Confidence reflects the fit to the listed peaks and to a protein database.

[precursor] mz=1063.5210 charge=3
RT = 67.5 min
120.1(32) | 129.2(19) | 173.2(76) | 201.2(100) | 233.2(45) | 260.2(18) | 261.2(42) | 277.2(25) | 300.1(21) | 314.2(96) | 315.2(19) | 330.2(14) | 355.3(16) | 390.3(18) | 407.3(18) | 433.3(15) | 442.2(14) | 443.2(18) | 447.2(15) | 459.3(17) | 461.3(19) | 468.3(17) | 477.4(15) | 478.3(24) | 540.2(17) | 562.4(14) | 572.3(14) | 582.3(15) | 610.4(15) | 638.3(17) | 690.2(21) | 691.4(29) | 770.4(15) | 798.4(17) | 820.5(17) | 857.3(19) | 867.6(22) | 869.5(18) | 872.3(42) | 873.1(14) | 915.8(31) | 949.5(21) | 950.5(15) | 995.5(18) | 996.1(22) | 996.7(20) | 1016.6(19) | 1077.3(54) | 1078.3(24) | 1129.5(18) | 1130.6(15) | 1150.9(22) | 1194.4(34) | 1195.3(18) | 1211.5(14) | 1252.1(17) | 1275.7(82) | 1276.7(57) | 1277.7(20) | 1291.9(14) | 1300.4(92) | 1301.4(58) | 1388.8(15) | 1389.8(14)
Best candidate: SILFEPDSFYC[Carbamidomethyl]SPQELPTKEEGGVAFLK
Estimated confidence: 99%
Lower-ranked matches: none found
Modified residues: carbamidomethylation on C11
Chemical formula: C146H218N32O46S
Cleavages seen: 19 of 27
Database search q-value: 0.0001
From protein: Apoptosis-inducing factor 1, mitochondrial (A0A913XF84)
Observed mass: 3187.541 Da
What each peak is: Imm-F at 120.1, y1-H2O at 129.2, a2 at 173.2, b2 at 201.2, y2 at 260.2, b3 at 314.2, y3-NH3 at 390.3, y3 at 407.3, a4 at 433.3, b4-H2O at 443.2, b4 at 461.3, y4 at 478.3, a5 at 562.4, b5-H2O at 572.3, y12²⁺ at 638.3, y7 at 691.4, y8 at 820.5, y16²⁺ at 872.3, y17²⁺ at 915.8, y9 at 949.5, y9 13C at 950.5, y18²⁺ at 995.5, y19²⁺ at 1077.3, y20²⁺ at 1150.9, y21²⁺ at 1194.4, y22²⁺ at 1252.1, y12 at 1275.7, y12 13C at 1276.7, y23²⁺ at 1300.4, y13 at 1388.8, y13 13C at 1389.8

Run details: Taxonomy: Exaiptasia diaphana. Sample details: material: host tissue fraction (symbionts removed). Protease: trypsin. How were the spectra acquired? On Orbitrap Fusion Lumos, using HCD. MS2 resolution: low (0.5 m/z tolerance).